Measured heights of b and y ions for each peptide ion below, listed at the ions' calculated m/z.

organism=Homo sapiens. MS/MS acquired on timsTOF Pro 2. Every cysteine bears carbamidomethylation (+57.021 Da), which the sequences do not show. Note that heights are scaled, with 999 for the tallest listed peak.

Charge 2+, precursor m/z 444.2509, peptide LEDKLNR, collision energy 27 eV
(243.134,144) [b2]
(289.162,155) [y2]
(358.161,63) [b3]
(402.246,442) [y3]
(486.256,22) [b4]
(530.341,387) [y4]
(599.340,111) [b5]
(645.368,999) [y5]
(713.383,70) [b6]
(774.410,927) [y6]

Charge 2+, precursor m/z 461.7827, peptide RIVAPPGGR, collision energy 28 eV
(270.192,190) [b2]
(289.162,124) [y3]
(369.261,207) [b3]
(386.215,158) [y4]
(440.298,719) [b4]
(483.267,721) [y5]
(537.351,158) [b5]
(554.305,428) [y6]
(634.404,61) [b6]
(653.373,974) [y7]
(691.425,384) [b7]
(748.446,225) [b8]
(766.457,999) [y8]

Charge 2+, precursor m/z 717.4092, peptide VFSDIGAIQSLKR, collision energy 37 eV
(247.144,184) [b2]
(303.214,231) [y2]
(334.176,353) [b3]
(416.298,239) [y3]
(449.203,353) [b4]
(503.330,286) [y4]
(562.287,321) [b5]
(619.309,90) [b6]
(631.389,286) [y5]
(690.346,215) [b7]
(744.473,345) [y6]
(815.510,161) [y7]
(872.531,999) [y8]
(931.488,118) [b9]
(985.615,423) [y9]
(1100.642,215) [y10]
(1187.674,474) [y11]
(1334.743,133) [y12]

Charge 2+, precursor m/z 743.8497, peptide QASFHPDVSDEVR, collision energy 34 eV
(274.187,713) [y2]
(287.135,140) [b3]
(571.262,420) [b5]
(605.289,350) [y5]
(668.315,64) [b6]
(704.357,83) [y6]
(819.384,382) [y7]
(882.410,172) [b8]
(916.437,999) [y8]
(1053.496,178) [y9]
(1213.512,331) [b11]
(1287.596,70) [y11]

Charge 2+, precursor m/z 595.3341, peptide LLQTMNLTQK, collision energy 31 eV
(227.175,356) [b2]
(275.171,122) [y2]
(355.234,385) [b3]
(376.219,292) [y3]
(456.282,288) [b4]
(489.303,434) [y4]
(587.322,375) [b5]
(603.346,799) [y5]
(701.365,132) [b6]
(734.387,482) [y6]
(814.449,205) [b7]
(835.434,999) [y7]
(963.493,794) [y8]
(1043.555,180) [b9]
(1076.577,185) [y9]

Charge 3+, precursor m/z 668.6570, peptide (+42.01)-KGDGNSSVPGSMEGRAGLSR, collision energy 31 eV
(343.161,295) [b3]
(831.405,424) [y17(2+)]
(871.910,704) [b18(2+)]
(888.918,583) [y18(2+)]
(917.429,999) [y19(2+)]

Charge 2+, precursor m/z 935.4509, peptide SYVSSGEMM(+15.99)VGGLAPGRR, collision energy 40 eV
(251.103,699) [b2]
(350.171,291) [b3]
(437.203,369) [b4]
(485.294,786) [y4]
(581.257,892) [b6]
(710.299,999) [b7]
(726.437,795) [y7]
(783.458,562) [y8]
(841.340,679) [b8]
(882.527,194) [y9]
(1087.443,271) [b10]

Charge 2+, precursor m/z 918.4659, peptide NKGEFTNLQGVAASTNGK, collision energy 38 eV
(419.225,311) [y4]
(506.257,462) [y5]
(576.278,358) [b5]
(577.294,999) [y6]
(648.331,254) [y7]
(791.368,189) [b7]
(804.421,94) [y9]
(904.452,104) [b8]
(932.480,405) [y10]
(1032.511,226) [b9]
(1089.532,141) [b10]
(1260.654,500) [y13]
(1407.723,217) [y14]

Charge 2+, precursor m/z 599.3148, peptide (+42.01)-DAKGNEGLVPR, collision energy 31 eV
(357.177,28) [b3]
(414.198,195) [b4]
(541.346,358) [y5]
(657.284,94) [b6]
(784.431,999) [y7]
(841.453,20) [y8]
(926.458,24) [b9]
(969.548,68) [y9]
(1023.511,17) [b10]

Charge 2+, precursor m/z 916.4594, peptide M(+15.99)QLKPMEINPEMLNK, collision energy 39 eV
(276.101,999) [b2]
(374.240,566) [y3]
(389.185,566) [b3]
(505.280,639) [y4]
(517.280,711) [b4]
(614.333,824) [b5]
(731.376,525) [y6]
(745.374,124) [b6]
(845.419,536) [y7]
(874.416,484) [b7]
(987.500,288) [b8]
(1101.543,474) [b9]
(1315.638,371) [y11]
(1327.638,278) [b11]

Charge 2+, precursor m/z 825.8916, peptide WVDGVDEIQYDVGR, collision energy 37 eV
(232.140,335) [y2]
(286.155,502) [b2]
(331.209,130) [y3]
(401.182,216) [b3]
(446.236,211) [y4]
(458.203,475) [b4]
(557.272,513) [b5]
(609.299,540) [y5]
(672.299,259) [b6]
(737.358,999) [y6]
(801.341,254) [b7]
(850.442,281) [y7]
(914.425,313) [b8]
(979.484,394) [y8]
(1042.484,216) [b9]
(1094.511,410) [y9]
(1193.580,54) [y10]
(1205.547,157) [b10]
(1250.601,232) [y11]
(1365.628,513) [y12]
(1464.697,292) [y13]